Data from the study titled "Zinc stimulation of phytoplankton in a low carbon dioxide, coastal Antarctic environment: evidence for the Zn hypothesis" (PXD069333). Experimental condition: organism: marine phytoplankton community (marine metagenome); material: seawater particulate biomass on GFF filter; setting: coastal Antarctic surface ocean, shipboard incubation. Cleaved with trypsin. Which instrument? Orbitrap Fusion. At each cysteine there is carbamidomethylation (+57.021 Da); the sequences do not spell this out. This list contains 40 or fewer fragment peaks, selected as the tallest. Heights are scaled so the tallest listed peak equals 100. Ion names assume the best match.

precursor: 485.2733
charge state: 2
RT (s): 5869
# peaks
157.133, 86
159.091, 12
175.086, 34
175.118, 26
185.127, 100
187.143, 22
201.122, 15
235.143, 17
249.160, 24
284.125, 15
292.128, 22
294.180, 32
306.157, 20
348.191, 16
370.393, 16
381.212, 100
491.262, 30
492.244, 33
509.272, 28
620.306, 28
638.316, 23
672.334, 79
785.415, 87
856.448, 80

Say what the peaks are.
294.180 -> y2 +FK; 381.212 -> y3 +S; 509.272 -> y4 +Q; 672.334 -> y5 +Y; 785.415 -> y6 +L; 856.448 -> y7 +A; 185.127 -> b2 +IA; 491.262 -> y4-18; 492.244 -> y4-17; 157.133 -> a2; 292.128 -> internal YQ; 348.191 -> internal ALY

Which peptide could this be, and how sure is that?
IALYQSFK, 0.99

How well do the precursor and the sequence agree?
The m/z calculates to 485.2738, so the error is -1.1 ppm.

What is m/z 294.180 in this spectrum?
m/z 294.180 is due to y2, that is, the last 2 residues (FK), charge 1+.

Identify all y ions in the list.
y2, y3, y4, y5, y6 and y7.

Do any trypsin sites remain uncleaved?
No missed sites.